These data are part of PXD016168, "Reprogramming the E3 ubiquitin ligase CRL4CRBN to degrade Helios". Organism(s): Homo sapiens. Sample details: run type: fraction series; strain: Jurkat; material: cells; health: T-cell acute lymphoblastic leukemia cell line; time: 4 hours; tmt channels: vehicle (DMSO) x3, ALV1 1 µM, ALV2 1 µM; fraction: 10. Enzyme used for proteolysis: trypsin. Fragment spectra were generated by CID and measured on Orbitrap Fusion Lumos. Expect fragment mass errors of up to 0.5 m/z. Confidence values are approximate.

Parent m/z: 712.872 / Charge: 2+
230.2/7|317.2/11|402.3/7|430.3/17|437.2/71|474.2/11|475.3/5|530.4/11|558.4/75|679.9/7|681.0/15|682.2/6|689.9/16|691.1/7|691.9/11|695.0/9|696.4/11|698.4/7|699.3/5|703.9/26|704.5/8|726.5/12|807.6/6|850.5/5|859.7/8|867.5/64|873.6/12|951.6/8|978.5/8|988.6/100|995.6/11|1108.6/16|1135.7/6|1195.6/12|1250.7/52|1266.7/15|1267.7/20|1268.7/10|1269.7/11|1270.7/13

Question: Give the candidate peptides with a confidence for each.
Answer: (+229.16)-SLQPAFDFDR, probability 99%

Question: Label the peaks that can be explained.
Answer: 988.6 (b_7+), 558.4 (b_3+), 437.2 (y_3+), 867.5 (y_7+), 1250.7 (b_9+), 703.9 (precursor-H2O++), 430.3 (b_2+), 1108.6 (y_9+), 726.5 (b_5+), 873.6 (b_6+), 995.6 (y_8+), 317.2 (b_1+), 530.4 (a_3+), 978.5 (y_8-NH3+), 402.3 (a_2+), 1135.7 (b_8+), 850.5 (y_7-NH3+)

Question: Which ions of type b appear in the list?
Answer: b1, b2, b3, b5, b6, b7, b8 and b9.

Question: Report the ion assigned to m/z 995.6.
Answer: m/z 995.6: y_8+, the last 8 residues (QPAFDFDR), charge 1+.

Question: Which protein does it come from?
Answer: Zinc finger C3HC-type protein 1 (ZC3HC1, Q86WB0), residues 127 to 136.

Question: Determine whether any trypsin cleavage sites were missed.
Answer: The peptide contains none.